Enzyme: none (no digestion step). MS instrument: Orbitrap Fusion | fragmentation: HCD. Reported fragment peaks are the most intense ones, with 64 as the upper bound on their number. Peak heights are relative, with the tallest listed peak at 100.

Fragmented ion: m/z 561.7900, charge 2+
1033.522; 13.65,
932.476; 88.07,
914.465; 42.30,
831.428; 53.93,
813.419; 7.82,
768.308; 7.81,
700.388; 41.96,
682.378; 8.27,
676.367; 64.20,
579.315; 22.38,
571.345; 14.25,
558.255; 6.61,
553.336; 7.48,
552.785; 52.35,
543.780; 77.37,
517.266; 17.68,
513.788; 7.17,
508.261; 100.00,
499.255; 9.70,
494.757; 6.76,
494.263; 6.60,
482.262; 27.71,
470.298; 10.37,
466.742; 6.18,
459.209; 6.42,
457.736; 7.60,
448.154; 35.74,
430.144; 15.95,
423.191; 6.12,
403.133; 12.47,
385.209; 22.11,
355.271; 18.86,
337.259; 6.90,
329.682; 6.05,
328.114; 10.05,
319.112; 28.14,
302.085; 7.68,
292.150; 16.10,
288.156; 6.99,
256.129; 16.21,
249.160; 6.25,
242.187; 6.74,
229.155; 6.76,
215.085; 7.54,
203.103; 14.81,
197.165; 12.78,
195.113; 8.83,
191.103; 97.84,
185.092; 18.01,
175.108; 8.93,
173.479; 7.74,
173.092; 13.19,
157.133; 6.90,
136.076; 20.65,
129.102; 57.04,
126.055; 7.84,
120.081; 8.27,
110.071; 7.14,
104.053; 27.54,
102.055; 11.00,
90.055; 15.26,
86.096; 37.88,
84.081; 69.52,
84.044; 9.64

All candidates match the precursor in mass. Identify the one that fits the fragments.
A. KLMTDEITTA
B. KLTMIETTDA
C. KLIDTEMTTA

C = KLIDTEMTTA. The number of matched b and y ions is 9 for A, 4 for B and 15 for C.

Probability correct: 99%
Peak labels: imm. E-H2O at 84.044; imm. K-NH3 at 84.081; imm. L/I at 86.096; y1 at 90.055; imm. E at 102.055; imm. M at 104.053; y2-H2O at 173.092; int(TT-CO) at 175.108; int(TT-H2O) at 185.092; y2 at 191.103; int(TT) at 203.103; b2 at 242.187; y3 at 292.150; b3-H2O at 337.259; b3 at 355.271; y4 at 423.191; b8-H2O++ at 457.736; int(IDTE) at 459.209; b8++ at 466.742; b4 at 470.298; b9-H2O++ at 508.261; b9++ at 517.266; prec-H2O++ at 552.785; b5-H2O at 553.336; b5 at 571.345; b6-H2O at 682.378; b6 at 700.388; y7 at 768.308; b7-H2O at 813.419; b7 at 831.428; b8-H2O at 914.465; b8 at 932.476; b9 at 1033.522